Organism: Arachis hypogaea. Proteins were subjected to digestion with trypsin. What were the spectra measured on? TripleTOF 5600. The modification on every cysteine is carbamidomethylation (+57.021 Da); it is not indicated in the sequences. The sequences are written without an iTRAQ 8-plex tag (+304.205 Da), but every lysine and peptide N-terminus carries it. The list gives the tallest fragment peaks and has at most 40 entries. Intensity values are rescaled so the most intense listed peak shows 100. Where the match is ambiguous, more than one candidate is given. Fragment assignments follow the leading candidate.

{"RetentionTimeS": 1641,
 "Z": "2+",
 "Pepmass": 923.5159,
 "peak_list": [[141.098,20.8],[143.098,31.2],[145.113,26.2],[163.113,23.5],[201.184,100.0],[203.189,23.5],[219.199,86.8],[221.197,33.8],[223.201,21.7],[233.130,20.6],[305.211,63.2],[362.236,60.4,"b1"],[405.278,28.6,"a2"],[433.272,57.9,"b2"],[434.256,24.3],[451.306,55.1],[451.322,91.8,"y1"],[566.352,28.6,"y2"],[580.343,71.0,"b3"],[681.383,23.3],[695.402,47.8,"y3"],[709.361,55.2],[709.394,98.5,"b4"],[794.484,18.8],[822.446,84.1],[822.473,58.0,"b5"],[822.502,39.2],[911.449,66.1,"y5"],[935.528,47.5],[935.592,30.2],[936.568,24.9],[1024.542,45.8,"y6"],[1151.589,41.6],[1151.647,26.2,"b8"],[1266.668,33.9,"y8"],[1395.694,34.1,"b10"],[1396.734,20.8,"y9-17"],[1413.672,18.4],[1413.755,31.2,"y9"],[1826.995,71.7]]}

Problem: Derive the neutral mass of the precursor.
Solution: Taking the proton mass 1.00728 off the m/z and then multiplying by 2 gives 1845.017 Da.

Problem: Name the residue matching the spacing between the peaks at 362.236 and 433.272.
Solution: A residue mass of 71.037, that of alanine (A), matches the observed gap of 71.036.

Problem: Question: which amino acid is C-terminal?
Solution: Lysine, i.e. K.

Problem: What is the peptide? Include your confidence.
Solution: {"GAFELITDEDK": 0.99}

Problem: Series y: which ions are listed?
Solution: y1, y2, y3, y5, y6, y8 and y9.

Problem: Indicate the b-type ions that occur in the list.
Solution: b1, b2, b3, b4, b5, b8 and b10.

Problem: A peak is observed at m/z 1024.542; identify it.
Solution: The ion y6 gives the peak at m/z 1024.542; it corresponds to the last 6 residues (ITDEDK), charge 1+.